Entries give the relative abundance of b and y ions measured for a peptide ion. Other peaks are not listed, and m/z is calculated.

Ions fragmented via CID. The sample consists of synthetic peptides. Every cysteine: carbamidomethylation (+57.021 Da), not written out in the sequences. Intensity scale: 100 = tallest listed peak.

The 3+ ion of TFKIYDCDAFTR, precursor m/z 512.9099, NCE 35
{175.119, 2}[y(1)] {189.113, 1}[b(3)++] {212.121, 2}[y(3)++] {245.655, 1}[b(4)++] {247.640, 3}[y(4)++]
{249.123, 20}[b(2)] {276.167, 23}[y(2)] {305.153, 2}[y(5)++] {327.186, 1}[b(5)++] {377.218, 5}[b(3)]
{384.700, 27}[b(6)++] {385.169, 27}[y(6)++] {423.235, 76}[y(3)] {442.682, 18}[y(7)++] {464.715, 13}[b(7)++]
{490.302, 8}[b(4)] {494.272, 54}[y(4)] {522.229, 14}[b(8)++] {524.214, 5}[y(8)++] {557.747, 35}[b(9)++]
{580.756, 9}[y(9)++] {609.299, 43}[y(5)] {631.282, 5}[b(10)++] {644.803, 100}[y(10)++] {653.366, 15}[b(5)]
{681.805, 2}[b(11)++] {718.337, 18}[y(11)++] {768.393, 15}[b(6)] {769.330, 14}[y(6)] {884.357, 2}[y(7)]
{928.423, 4}[b(7)] {1043.450, 4}[b(8)] {1047.420, 1}[y(8)] {1114.487, 3}[b(9)] {1160.504, 1}[y(9)]

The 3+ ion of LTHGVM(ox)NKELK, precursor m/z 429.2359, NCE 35
{147.113, 2}[y(1)] {195.123, 1}[y(3)++] {205.113, 1}[b(4)++] {215.139, 8}[b(2)] {259.171, 1}[y(4)++]
{260.197, 26}[y(2)] {316.192, 2}[y(5)++] {328.165, 1}[b(6)++] {352.198, 6}[b(3)] {385.187, 1}[b(7)++]
{389.239, 3}[y(3)] {389.710, 3}[y(6)++] {439.244, 2}[y(7)++] {449.234, 4}[b(8)++] {467.755, 26}[y(8)++]
{508.288, 1}[b(5)] {513.755, 50}[b(9)++] {517.334, 1}[y(4)] {536.284, 100}[y(9)++] {570.298, 5}[b(10)++]
{586.808, 15}[y(10)++] {631.377, 1}[y(5)] {655.323, 1}[b(6)] {769.366, 1}[b(7)] {778.413, 1}[y(6)]
{877.481, 1}[y(7)] {897.461, 1}[b(8)] {934.503, 1}[y(8)] {1026.504, 1}[b(9)]

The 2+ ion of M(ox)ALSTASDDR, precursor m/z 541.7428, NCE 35
{175.119, 7}[y(1)] {219.080, 27}[b(2)] {282.125, 1}[y(5)++] {290.146, 11}[y(2)] {332.164, 42}[b(3)]
{376.164, 1}[y(7)++] {405.173, 5}[y(3)] {419.196, 13}[b(4)] {432.707, 1}[y(8)++] {468.225, 3}[y(9)++]
{492.205, 21}[y(4)] {520.244, 20}[b(5)] {563.242, 19}[y(5)] {591.281, 5}[b(6)] {664.290, 25}[y(6)]
{678.313, 1}[b(7)] {751.322, 100}[y(7)] {793.340, 8}[b(8)] {864.406, 36}[y(8)] {908.367, 2}[b(9)]
{935.443, 2}[y(9)]

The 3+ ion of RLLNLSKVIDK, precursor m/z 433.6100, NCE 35
{147.113, 30}[y(1)] {188.116, 1}[y(3)++] {192.142, 1}[b(3)++] {237.650, 3}[y(4)++] {249.163, 7}[b(4)++]
{262.140, 18}[y(2)] {270.192, 8}[b(2)] {301.697, 9}[y(5)++] {305.705, 3}[b(5)++] {345.213, 16}[y(6)++]
{349.221, 6}[b(6)++] {375.224, 24}[y(3)] {383.277, 17}[b(3)] {401.755, 12}[y(7)++] {413.269, 4}[b(7)++]
{458.777, 4}[y(8)++] {462.803, 35}[b(8)++] {474.292, 60}[y(4)] {497.319, 85}[b(4)] {515.319, 4}[y(9)++]
{519.345, 23}[b(9)++] {571.861, 3}[y(10)++] {576.859, 100}[b(10)++] {602.387, 32}[y(5)] {610.404, 51}[b(5)]
{689.419, 27}[y(6)] {697.436, 43}[b(6)] {802.503, 3}[y(7)] {825.531, 9}[b(7)] {916.546, 1}[y(8)]
{924.599, 2}[b(8)] {1029.630, 1}[y(9)] {1142.714, 1}[y(10)]